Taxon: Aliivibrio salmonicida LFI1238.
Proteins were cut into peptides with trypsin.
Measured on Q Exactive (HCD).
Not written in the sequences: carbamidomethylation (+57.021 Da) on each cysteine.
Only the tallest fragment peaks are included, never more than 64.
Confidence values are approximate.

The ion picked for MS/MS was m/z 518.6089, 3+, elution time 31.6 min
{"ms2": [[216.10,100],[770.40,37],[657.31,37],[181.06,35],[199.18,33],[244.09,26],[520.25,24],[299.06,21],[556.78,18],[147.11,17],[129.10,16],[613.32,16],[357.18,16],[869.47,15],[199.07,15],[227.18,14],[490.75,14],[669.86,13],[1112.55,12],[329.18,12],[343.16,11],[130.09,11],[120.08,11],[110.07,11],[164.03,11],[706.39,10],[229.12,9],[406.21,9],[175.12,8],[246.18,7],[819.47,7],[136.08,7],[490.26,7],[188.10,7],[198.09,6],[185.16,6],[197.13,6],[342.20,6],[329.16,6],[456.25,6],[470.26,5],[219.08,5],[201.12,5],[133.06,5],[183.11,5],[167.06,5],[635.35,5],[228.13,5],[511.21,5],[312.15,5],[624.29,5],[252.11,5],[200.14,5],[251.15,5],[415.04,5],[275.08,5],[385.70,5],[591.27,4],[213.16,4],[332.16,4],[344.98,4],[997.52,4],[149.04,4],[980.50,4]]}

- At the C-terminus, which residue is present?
  K = lysine.

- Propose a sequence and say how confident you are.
  SQLLDQVLHNCVK, 0.99

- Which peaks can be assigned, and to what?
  {"b2": 216.10, "y6": 770.40, "y5": 657.31, "int(LL-CO)": 199.18, "int(DQ)": 244.09, "y4": 520.25, "y9(2+)": 556.78, "y1": 147.11, "y1-H2O": 129.10, "y10(2+)": 613.32, "int(LDQ)": 357.18, "y7": 869.47, "b2-NH3": 199.07, "int(LL)": 227.18, "y8-NH3(2+)": 490.75, "y11(2+)": 669.86, "y9": 1112.55, "b3": 329.18, "int(DQV)": 343.16, "y1-NH3": 130.09, "immonium H": 110.07, "int(LD)": 229.12, "y3": 406.21, "y2": 246.18, "a2": 188.10, "b2-H2O": 198.09, "int(VL-CO)": 185.16, "int(LLD)": 342.20, "y5(2+)": 329.16, "int(LDQV)": 456.25, "int(QLLD)": 470.26, "int(LD-CO)": 201.12, "int(QV)": 228.13, "int(HNCV)": 511.21, "b3-NH3": 312.15, "int(HN)": 252.11, "int(QV-CO)": 200.14, "int(LH)": 251.15, "int(NC)": 275.08, "y6(2+)": 385.70, "int(VL)": 213.16, "y8": 997.52, "y8-NH3": 980.50}

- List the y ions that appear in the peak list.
  y1, y2, y3, y4, y5, y6, y7, y8, y9, y10 and y11.

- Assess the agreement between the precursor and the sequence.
  m/z calculated: 518.6083. Resulting error: +1.1 ppm.

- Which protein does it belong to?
  DUF3069 domain-containing protein (VSAL_II0586, B6ERK7), residues 108 to 120.

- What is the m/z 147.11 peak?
  The peak at m/z 147.11 is y1: the last residue (K), charge 1+.